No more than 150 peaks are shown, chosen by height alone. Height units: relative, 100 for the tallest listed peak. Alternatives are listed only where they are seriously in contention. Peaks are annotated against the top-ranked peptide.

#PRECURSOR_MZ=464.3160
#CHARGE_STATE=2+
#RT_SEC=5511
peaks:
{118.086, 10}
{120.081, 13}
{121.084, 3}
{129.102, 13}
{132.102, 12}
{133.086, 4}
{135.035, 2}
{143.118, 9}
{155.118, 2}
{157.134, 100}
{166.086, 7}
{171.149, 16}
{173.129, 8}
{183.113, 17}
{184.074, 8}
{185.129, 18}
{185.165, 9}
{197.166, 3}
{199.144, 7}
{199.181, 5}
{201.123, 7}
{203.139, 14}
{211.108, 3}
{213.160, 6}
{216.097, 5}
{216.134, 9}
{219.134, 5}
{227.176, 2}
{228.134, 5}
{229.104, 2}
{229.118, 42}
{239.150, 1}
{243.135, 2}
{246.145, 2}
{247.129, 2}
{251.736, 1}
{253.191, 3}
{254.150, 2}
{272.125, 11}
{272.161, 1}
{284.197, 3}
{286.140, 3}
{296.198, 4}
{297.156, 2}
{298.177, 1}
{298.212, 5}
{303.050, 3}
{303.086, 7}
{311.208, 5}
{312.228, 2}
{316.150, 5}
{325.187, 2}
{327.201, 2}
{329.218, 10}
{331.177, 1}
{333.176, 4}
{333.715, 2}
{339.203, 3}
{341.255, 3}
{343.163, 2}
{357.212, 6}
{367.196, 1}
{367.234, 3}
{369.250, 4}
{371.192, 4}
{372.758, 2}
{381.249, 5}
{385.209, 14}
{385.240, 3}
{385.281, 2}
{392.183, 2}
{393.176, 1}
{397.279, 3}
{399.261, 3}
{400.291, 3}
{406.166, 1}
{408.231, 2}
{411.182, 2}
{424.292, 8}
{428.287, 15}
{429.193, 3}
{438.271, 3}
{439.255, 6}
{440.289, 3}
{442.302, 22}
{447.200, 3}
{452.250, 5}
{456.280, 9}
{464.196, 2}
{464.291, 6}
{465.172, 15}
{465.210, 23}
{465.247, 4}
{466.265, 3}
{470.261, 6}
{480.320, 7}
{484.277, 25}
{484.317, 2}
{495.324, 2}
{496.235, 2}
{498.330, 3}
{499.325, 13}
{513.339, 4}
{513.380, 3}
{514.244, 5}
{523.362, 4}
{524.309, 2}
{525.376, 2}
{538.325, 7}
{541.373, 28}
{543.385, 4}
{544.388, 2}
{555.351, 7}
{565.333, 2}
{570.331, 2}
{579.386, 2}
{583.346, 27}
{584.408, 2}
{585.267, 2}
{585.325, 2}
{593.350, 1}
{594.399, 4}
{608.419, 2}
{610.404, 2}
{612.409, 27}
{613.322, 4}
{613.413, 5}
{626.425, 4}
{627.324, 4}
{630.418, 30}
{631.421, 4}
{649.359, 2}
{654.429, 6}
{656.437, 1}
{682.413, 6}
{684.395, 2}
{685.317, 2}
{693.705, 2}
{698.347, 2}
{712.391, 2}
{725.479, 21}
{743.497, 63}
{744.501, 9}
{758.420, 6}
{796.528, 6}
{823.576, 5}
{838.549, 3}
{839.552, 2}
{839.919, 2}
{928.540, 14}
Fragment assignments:
132.10 y1 +L
203.14 y2 +A
543.39 y5 +KLV
630.42 y6 +S
743.50 y7 +I
185.13 b2 +AI
298.21 b3 +I
385.24 b4 +S
513.34 b5 +K
626.43 b6 +L
796.53 b8 +VA
284.20 y3-H2O
397.28 y4-H2O
612.41 y6-H2O
367.23 b4-H2O
495.32 b5-H2O
608.42 b6-H2O
157.13 a2
311.21 int. ISK-H2O
329.22 int. ISK
341.26 int. KLV
428.29 int. SKLV
442.30 int. IISK
544.39 y5 M+1
613.41 y6-H2O M+1
631.42 y6 M+1
744.50 y7 M+1
Best candidate: AIISKLVAL
Confidence in the match: confident, 99%
Next best: n/a
Modified residues: none; Calculated mass: 926.6165 Da; Intensity explained: 36%; From protein: Protein TANC1 (TANC1, Q9C0D5); Position in protein: 422-430; Neutral mass: 926.617 Da

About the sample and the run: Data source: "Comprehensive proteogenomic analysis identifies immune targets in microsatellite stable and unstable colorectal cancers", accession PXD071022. Organism of origin: Homo sapiens. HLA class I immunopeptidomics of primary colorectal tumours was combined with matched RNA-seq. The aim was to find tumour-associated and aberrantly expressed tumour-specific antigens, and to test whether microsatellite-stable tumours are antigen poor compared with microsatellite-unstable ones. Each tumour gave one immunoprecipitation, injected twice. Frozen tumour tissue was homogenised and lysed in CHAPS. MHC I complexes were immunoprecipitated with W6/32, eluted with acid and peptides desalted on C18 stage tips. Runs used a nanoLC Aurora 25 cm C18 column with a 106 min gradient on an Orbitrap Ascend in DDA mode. The sample: material: primary tumor tissue (colon); clinical group: colorectal adenocarcinoma; extract: HLA class I peptides (W6/32 immunoprecipitation). A protease was not used on the sample before the peptides were measured. Recorded on Orbitrap Ascend.